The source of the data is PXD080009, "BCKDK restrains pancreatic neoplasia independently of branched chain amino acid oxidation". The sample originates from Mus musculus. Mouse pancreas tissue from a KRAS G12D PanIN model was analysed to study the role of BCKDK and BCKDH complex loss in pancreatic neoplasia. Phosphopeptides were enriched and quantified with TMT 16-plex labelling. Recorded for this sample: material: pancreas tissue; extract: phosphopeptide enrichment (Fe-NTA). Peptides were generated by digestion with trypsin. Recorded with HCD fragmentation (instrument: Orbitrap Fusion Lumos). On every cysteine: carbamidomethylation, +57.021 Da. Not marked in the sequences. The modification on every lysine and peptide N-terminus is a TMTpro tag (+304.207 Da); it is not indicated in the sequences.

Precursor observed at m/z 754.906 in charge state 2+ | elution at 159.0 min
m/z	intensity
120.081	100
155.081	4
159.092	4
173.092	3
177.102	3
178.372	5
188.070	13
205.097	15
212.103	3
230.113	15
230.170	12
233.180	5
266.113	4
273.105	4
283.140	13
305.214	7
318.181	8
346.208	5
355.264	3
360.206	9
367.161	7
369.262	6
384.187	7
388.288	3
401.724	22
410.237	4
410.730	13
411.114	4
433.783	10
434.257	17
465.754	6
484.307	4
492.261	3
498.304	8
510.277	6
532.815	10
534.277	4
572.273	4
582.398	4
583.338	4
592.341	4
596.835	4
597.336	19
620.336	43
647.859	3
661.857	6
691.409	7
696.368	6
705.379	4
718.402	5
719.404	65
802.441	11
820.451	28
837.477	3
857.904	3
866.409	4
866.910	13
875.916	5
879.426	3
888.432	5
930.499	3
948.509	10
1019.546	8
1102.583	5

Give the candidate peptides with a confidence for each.
EWVTQATALW 0.99

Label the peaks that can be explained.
{"immonium W": 159.09, "y1+": 205.10, "tag ion": 305.21, "y2+": 318.18, "b1+": 434.26, "a2+": 592.34, "b2+": 620.34, "a3+": 691.41, "b3+": 719.40, "b4-H2O+": 802.44, "b4+": 820.45, "b5-H2O+": 930.50, "b5+": 948.51, "b6+": 1019.55, "b7-H2O+": 1102.58}

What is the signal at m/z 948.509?
At m/z 948.509: b5+, corresponding to the first 5 residues (EWVTQ), charge 1+.

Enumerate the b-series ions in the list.
b1, b2, b3, b4, b5 and b6.

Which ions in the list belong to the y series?
y1 and y2.